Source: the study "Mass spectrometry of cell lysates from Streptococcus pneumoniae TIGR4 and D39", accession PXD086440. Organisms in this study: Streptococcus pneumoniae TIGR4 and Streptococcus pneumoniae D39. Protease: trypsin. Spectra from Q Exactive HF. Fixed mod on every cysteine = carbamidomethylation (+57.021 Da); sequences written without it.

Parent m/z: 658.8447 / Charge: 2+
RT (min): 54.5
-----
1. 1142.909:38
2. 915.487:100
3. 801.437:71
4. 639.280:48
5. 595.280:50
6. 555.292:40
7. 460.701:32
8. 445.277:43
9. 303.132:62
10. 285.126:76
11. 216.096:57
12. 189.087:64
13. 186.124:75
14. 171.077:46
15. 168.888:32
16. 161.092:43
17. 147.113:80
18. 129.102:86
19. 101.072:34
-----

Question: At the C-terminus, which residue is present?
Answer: Lysine, symbol K.

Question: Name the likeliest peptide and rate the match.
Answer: STNVNDLQNALK (99%)

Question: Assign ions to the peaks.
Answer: 147.113 = y1, 445.277 = y4, 801.437 = y7, 915.487 = y8, 189.087 = b2, 303.132 = b3, 129.102 = y1-H2O, 171.077 = b2-H2O, 161.092 = a2, 216.096 = int(TN), 101.072 = Imm-Q

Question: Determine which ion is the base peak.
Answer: The ion observed at m/z 915.487 is y8. It represents the last 8 residues (NDLQNALK), charge 1+.

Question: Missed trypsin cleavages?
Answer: No missed sites.

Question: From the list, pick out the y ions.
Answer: y1, y4, y7 and y8.

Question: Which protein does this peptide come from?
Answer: Penicillin-binding protein 2a (pbp2a, A0A0H2ZMF9, Streptococcus pneumoniae), residues 79 to 90.